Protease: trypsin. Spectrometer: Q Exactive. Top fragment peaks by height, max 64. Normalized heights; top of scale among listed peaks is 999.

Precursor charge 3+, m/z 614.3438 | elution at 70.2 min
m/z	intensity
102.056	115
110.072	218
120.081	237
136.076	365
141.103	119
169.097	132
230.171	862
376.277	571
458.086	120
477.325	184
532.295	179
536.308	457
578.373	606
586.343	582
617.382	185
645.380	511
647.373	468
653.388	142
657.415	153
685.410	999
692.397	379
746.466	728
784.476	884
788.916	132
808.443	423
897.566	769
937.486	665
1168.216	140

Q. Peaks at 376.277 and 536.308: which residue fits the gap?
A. Gap 160.031: cysteine (C) with carbamidomethylation, residue mass 160.031.

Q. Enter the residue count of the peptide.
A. 12 residues in total.

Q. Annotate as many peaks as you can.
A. 376.28 y1 +K[TMT6plex]; 536.31 y2 +C[Carbamidomethyl]; 692.40 y4 +GV; 532.30 b3 +[TMT6plex]-TSN; 645.38 b4 +L; 808.44 b5 +Y; 937.49 b6 +E; 617.38 a4; 102.06 E immonium; 136.08 Y immonium; 230.17 intact tag

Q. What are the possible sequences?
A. {"[TMT6plex]-TSNLYEVLGVC[Carbamidomethyl]K[TMT6plex]": "very strong, 99%"}
Probable co-eluting peptide: [TMT6plex]-LENVVLVVPATTK[TMT6plex], charge 3, m/z 614.39; its peaks: 477.33 y2; 578.37 y3; 586.34 b3; 685.41 b4; 746.47 y5; 784.48 b5; 897.57 b6